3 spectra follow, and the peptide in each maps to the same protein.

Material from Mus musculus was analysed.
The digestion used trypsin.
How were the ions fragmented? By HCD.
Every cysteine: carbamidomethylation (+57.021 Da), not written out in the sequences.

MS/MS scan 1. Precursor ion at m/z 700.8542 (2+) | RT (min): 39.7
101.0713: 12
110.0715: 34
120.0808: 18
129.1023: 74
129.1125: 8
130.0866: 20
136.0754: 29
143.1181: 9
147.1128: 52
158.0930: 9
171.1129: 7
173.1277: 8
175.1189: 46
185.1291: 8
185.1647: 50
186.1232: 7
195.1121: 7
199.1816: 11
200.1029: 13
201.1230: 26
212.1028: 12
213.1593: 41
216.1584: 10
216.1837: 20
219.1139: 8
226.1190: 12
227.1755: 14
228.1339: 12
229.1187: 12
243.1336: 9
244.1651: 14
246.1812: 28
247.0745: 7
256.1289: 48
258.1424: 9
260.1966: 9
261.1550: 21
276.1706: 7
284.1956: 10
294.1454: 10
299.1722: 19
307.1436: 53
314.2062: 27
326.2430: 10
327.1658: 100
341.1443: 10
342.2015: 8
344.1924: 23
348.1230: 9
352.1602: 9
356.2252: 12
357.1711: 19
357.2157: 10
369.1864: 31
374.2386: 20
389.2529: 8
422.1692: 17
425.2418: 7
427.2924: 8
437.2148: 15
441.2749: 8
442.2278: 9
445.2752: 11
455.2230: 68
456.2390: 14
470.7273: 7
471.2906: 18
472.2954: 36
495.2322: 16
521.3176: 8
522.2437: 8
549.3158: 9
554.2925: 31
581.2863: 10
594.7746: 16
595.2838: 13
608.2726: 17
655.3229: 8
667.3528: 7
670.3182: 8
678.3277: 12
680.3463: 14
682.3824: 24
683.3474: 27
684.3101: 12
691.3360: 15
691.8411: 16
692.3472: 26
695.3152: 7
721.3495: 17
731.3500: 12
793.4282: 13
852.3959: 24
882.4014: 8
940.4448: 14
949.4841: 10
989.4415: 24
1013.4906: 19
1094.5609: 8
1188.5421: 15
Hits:
1. VIAQHMLSVDCK, probability 99%
Marked peaks: y1-18 = 129.10, y2 = 307.14, y1 = 147.11, a2 = 185.16, b2 = 213.16, imm. H = 110.07, p-17^2 = 692.35, y8 = 989.44, y7 = 852.40, y1-17 = 130.09, y6 = 721.35, y5 = 608.27, y3 = 422.17, y10^2 = 594.77, p-18^2 = 691.84, y8^2 = 495.23, y10 = 1188.54, b6 = 680.35, b7 = 793.43, imm. Q = 101.07, b3 = 284.20, b5 = 549.32, a5 = 521.32, b10 = 1094.56

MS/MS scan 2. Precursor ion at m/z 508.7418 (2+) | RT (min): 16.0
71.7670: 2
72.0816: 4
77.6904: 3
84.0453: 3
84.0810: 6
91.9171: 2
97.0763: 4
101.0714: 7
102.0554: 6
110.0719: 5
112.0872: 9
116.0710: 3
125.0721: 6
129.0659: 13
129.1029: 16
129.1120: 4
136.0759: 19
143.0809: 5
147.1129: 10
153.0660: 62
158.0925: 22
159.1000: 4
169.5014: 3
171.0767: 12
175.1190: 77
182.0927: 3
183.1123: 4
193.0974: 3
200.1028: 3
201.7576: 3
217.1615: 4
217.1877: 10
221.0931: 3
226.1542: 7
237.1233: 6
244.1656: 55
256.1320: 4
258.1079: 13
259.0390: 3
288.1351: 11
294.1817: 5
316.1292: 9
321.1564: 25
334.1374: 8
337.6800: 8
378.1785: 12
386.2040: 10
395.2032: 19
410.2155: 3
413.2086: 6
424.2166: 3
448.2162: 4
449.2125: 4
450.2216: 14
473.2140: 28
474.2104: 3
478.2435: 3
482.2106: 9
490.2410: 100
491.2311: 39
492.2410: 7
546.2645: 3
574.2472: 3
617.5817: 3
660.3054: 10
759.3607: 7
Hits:
1. GAEVNQNER, probability 98%
Marked peaks: y1 = 175.12, y1-17 = 158.09, b2 = 129.07, b3 = 258.11, y5 = 660.31, imm. R-17 = 112.09, a2 = 101.07, imm. E = 102.06, imm. R = 129.11, imm. V = 72.08, y4 = 546.26, imm. E-18 = 84.05

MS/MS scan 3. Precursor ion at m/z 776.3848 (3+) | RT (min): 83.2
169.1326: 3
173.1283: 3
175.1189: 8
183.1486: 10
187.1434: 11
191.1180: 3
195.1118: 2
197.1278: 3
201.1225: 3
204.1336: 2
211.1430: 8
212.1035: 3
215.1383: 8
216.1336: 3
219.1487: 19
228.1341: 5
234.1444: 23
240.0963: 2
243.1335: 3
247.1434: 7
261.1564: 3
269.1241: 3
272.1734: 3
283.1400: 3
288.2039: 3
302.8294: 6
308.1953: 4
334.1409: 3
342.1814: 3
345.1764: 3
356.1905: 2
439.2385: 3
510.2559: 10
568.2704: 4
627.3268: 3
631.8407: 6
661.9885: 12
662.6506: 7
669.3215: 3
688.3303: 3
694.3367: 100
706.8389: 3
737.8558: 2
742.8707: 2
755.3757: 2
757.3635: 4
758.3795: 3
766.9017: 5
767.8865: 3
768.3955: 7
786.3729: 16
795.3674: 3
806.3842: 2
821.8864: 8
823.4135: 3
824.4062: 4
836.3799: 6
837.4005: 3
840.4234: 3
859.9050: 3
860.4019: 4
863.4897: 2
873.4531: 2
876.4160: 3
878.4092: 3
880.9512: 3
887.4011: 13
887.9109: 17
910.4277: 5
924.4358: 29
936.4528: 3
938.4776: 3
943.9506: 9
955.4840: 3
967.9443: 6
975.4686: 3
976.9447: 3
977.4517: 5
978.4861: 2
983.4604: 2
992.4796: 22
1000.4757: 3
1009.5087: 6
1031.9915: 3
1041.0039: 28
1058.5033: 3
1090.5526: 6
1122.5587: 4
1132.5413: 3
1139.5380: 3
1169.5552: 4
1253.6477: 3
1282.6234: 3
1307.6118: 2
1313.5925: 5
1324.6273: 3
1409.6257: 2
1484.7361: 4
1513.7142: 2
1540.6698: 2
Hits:
1. FVPPLMETVSSFRPNDFESK, probability 99%
Marked peaks: y18^3 = 694.34, y18^2 = 1041.00, y2 = 234.14, y8 = 992.48, a2 = 219.15, y15^2 = 887.40, y17^3 = 661.99, y4 = 510.26, y16^2 = 943.95, y14^2 = 821.89, b2 = 247.14, y19^2 = 1090.55, y7 = 836.38, y11 = 1313.59, int PPL = 308.20, y13^2 = 757.36, y2-18 = 216.13, int PLM = 342.18, y15-18^2 = 878.41, y8-17 = 975.47, y9 = 1139.54, int PPLMET = 669.32, y12^2 = 706.84, y18-18^2 = 1031.99, int PPLM = 439.24, y3-18 = 345.18, y13 = 1513.71, y17-18^2 = 983.46

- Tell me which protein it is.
  Breast cancer anti-estrogen resistance protein 3 homolog (Bcar3, Q9QZK2).

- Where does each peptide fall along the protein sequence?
  FVPPLMETVSSFRPNDFESK (499-518), VIAQHMLSVDCK (546-557), GAEVNQNER (787-795).

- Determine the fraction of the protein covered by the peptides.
  Of the 820 residues in the protein, the peptides cover 41, or 5%.